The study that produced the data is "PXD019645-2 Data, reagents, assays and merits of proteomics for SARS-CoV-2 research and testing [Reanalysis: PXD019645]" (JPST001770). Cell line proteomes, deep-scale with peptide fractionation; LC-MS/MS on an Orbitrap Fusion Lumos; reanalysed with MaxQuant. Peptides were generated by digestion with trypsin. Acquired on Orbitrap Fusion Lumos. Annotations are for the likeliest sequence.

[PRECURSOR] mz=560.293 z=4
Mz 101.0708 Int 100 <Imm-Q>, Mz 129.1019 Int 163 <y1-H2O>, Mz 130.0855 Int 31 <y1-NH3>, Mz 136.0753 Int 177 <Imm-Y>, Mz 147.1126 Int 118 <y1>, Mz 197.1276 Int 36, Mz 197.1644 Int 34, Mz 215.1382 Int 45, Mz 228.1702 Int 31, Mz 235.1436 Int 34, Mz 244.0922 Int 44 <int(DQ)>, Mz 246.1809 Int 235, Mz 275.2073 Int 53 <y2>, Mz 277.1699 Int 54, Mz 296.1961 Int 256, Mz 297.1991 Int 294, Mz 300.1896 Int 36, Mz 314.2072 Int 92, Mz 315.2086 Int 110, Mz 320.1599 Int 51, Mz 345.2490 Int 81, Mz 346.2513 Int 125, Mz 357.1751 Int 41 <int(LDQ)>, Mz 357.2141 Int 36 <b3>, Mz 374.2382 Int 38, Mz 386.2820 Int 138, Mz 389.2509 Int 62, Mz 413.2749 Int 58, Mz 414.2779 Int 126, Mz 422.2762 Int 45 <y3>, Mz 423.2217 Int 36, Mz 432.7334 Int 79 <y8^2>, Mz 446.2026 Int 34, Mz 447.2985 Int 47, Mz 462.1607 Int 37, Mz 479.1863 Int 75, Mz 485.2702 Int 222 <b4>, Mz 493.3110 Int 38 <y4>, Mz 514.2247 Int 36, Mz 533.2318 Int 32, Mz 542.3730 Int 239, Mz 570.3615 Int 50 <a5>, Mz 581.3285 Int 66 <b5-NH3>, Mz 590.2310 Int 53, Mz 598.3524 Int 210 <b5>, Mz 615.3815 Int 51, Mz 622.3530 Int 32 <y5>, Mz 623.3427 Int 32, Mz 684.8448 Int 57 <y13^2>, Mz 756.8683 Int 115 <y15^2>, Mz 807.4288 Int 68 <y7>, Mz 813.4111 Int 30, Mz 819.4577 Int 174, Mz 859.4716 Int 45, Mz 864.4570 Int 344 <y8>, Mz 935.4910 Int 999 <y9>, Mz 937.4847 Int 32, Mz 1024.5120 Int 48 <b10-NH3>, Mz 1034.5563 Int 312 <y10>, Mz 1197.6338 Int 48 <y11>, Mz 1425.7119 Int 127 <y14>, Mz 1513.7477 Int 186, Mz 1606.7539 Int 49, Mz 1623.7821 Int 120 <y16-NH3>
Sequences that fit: {"KLDQIQSGGNYVAGGQEAFKK": 0.99}
Chemical formula: C98H156N28O32
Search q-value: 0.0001
Neutral mass: 2237.143 Da